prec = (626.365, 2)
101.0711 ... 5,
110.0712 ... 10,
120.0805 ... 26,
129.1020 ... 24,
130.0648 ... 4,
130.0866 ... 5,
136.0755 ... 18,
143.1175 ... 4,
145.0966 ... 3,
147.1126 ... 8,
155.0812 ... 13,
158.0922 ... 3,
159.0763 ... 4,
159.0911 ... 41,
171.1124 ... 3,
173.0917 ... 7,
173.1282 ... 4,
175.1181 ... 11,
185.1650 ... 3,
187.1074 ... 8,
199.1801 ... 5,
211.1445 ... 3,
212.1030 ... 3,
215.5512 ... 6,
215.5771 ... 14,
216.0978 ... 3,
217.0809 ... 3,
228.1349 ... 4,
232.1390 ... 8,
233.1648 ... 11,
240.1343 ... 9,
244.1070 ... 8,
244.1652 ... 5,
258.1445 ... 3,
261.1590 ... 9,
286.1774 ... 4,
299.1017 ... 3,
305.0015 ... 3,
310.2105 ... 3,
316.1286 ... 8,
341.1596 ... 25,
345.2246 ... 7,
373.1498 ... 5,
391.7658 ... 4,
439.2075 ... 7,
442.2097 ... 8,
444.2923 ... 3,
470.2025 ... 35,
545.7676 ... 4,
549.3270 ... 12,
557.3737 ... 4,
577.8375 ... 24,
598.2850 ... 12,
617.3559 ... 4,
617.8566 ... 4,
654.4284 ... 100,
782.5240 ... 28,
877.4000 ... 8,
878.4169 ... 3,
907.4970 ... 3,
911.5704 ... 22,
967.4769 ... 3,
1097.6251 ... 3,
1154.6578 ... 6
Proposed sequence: PGWEKPIVIGR (confidence 0.99)
Molecular formula: C59H94N16O14
Theoretical neutral mass: 1250.7135 Da
Bond coverage: 10 of 10
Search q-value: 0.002
Observed mass: 1250.715 Da
Specificity: one end was not made by the enzyme
Peaks accounted for: {"654.4284": "y6", "159.0911": "imm. W", "470.2025": "b4", "782.5240": "y7", "341.1596": "b3", "577.8375": "y10 2+", "911.5704": "y8", "155.0812": "b2", "549.3270": "y9 2+", "175.1181": "y1", "240.1343": "int(EK-H2O)", "232.1390": "y2", "244.1070": "int(GW)", "316.1286": "int(WE)", "442.2097": "a4", "345.2246": "y3", "1154.6578": "y10", "373.1498": "int(GWE)", "143.1175": "int(IG-CO)", "391.7658": "y7 2+", "617.8566": "prec-NH3 2+", "617.3559": "prec-H2O 2+", "557.3737": "y5", "310.2105": "int(PIV)", "258.1445": "int(EK)", "171.1124": "int(IG)", "158.0922": "y1-NH3", "211.1445": "int(PI)", "444.2923": "y4", "907.4970": "b8"}

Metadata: Peptides were generated by digestion with trypsin. Instrument = Q Exactive HF-X; fragmentation = HCD.